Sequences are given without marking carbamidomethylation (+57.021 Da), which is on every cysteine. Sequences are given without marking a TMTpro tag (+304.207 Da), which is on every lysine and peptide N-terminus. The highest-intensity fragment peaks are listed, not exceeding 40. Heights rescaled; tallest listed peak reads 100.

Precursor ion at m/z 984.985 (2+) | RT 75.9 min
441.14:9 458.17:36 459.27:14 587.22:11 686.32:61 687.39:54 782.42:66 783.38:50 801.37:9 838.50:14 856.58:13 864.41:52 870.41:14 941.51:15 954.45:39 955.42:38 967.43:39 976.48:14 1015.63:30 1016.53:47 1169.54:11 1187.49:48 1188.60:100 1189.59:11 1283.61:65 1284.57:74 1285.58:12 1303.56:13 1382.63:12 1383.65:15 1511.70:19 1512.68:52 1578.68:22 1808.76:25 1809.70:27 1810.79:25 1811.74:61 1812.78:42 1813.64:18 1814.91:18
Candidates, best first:
1) SFQDGDTIDVEPWR 0.90
PTMs: only the fixed ones | Elemental formula: C81[13C]7H130N20[15N]2O29 | Monoisotopic mass: 1967.9550 Da | From protein: Succinate dehydrogenase iron-sulfur protein (KY5_7432, A0A291QKU8) | Taxon: Streptomyces formicae
Fragment annotation:
782.42,b4
1283.61,b9
686.32,y5
1187.49,y10
954.45,b6
458.17,y3
1015.63,y8
1511.70,b11
459.27,y3 iso1
1382.63,b10
1169.54,y10-H2O
587.22,y4
441.14,y3-NH3
801.37,y6

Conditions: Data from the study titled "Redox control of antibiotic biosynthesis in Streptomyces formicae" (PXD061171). This one is from Streptomyces formicae. Experimental condition: material: whole-cell biomass; medium: SFM agar; time: 5 days growth. Digestion enzyme: trypsin. Setup: Orbitrap Eclipse, CID. Low-resolution MS/MS; allow 0.5 m/z on fragment masses.